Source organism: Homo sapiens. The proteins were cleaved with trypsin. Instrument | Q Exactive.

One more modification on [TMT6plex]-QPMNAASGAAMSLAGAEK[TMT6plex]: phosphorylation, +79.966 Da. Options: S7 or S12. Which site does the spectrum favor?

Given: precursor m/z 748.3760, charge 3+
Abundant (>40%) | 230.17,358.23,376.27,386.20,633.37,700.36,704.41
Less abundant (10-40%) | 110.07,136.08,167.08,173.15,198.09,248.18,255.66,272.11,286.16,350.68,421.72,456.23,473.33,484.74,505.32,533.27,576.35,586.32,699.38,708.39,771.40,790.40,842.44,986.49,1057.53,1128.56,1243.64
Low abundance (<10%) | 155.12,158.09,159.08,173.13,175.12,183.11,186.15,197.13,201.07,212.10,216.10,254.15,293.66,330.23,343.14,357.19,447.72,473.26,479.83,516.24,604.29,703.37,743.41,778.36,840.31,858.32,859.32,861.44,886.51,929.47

The modified residue is S12: [TMT6plex]-QPMNAASGAAMS[Phospho]LAGAEK[TMT6plex]. b8 at 986.49, b9 at 1057.53 and b10 at 1128.56 can be matched with the modification on S12, but not with it on S7.

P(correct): 0.90
Ion assignments: 230.17 (intact tag) | 633.37 (y4) | 376.27 (y1) | 358.23 (b1) | 704.41 (y5) | 700.36 (b4) | 771.40 (b5) | 505.32 (y2) | 842.44 (b6) | 586.32 (b3) | 1057.53 (b9) | 986.49 (b8) | 576.35 (y3) | 1128.56 (b10) | 198.09 (ASG-H2O internal) | 330.23 (a1) | 929.47 (b7) | 216.10 (ASG internal) | 743.41 (a5) | 343.14 (PMN internal) | 886.51 (y7-H3PO4)